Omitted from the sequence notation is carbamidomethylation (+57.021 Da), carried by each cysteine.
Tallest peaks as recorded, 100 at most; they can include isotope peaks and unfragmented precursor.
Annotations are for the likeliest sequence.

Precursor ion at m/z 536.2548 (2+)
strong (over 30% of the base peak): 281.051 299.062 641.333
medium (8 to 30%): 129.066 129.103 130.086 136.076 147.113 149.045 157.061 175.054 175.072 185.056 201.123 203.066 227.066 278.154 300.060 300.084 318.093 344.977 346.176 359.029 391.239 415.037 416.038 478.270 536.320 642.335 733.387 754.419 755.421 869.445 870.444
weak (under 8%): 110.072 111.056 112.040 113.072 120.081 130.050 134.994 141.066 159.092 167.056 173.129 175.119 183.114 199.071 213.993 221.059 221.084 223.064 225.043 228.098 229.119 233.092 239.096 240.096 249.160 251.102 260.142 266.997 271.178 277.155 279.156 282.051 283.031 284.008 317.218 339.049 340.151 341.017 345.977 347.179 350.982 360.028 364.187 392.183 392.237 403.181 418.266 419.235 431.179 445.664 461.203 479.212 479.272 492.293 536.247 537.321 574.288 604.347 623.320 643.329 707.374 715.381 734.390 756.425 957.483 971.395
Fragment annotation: 129.103 = y1-H2O; 130.086 = y1-NH3; 136.076 = immonium Y; 147.113 = y1; 175.072 = a2; 185.056 = b2-H2O; 203.066 = b2; 260.142 = y2-H2O; 278.154 = y2; 279.156 = y2 isotope; 300.084 = b3-H2O; 318.093 = b3; 346.176 = LYS-H2O internal; 347.179 = LYS-H2O internal isotope; 364.187 = LYS internal; 391.239 = y3; 392.183 = DLY internal; 403.181 = a4; 431.179 = b4; 478.270 = y4; 479.212 = SDLY internal; 479.272 = y4 isotope; 623.320 = y5-H2O; 641.333 = y5; 642.335 = y5 isotope; 754.419 = y6; 755.421 = y6 isotope; 756.425 = y6 2nd isotope; 869.445 = y7; 870.444 = y7 isotope
Candidates:
#1 N[+0.9840]SDLYSIMK, probability 0.99
Mods: deamidation on N1
Elemental formula: C46H74N10O17S
Calculated mass: 1070.4954 Da
Precursor mass error: -0.3 ppm
Share of listed intensity explained: 41%
Cleavages seen: 7 of 8
Organism: Homo sapiens

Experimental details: Organism: Homo sapiens. The protein sample was treated with trypsin for digestion. The fragments were produced by HCD.